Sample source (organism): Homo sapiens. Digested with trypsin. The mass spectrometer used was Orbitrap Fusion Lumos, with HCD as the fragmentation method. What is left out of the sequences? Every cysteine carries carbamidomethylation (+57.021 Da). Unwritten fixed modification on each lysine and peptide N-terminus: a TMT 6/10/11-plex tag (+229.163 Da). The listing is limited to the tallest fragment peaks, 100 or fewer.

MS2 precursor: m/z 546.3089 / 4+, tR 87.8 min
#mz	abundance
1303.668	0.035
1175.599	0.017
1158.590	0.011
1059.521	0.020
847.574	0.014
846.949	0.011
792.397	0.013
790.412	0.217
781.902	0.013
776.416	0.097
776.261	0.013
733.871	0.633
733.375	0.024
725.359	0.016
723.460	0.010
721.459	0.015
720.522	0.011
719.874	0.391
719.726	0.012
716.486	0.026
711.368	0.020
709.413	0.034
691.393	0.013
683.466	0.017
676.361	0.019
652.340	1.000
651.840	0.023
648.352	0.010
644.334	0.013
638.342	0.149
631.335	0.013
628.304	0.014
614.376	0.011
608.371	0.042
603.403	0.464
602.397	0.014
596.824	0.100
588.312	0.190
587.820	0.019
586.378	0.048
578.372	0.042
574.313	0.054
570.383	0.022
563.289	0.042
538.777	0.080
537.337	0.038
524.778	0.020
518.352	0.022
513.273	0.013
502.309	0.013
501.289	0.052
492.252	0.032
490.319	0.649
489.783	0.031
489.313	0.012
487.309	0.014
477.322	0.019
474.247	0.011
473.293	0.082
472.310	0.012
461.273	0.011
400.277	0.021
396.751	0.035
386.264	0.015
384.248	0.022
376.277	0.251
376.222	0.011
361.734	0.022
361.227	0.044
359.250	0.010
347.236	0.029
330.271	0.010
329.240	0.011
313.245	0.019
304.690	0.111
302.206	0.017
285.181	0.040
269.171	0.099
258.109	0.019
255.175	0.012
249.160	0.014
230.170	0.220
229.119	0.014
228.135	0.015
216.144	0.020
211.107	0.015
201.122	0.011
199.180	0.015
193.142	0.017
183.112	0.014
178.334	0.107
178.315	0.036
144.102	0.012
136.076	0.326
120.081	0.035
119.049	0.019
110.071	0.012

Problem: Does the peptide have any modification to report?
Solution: The answer is no.

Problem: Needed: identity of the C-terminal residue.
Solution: Residue: lysine (K).

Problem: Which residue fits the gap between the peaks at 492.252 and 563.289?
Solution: The gap amounts to 71.037; the matching residue is alanine (A) at residue mass 71.037.

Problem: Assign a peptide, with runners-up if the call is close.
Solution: MMALDREVQYLLNK, near certain

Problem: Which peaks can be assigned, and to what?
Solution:
136.08 imm Y
201.12 LD-CO internal
228.14 VQ internal
229.12 LD internal
230.17 cleaved tag
302.21 y3 2+
359.25 y1-NH3
376.28 y1
472.31 y2-H2O
473.29 y2-NH3
474.25 b6 2+
490.32 y2
492.25 b2
538.78 b7 2+
563.29 b3
586.38 y3-NH3
588.31 b8 2+
603.40 y3
652.34 b9 2+
716.49 y4
725.36 b10-NH3 2+
733.87 b10 2+
781.90 b11-NH3 2+
790.41 b11 2+
846.95 b12 2+
1059.52 b7-NH3
1158.59 b8-NH3
1175.60 b8
1303.67 b9

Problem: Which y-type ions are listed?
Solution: y1, y2, y3 and y4.

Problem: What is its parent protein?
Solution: Hypoxia up-regulated protein 1 (HYOU1, Q9Y4L1), residues 895 to 908.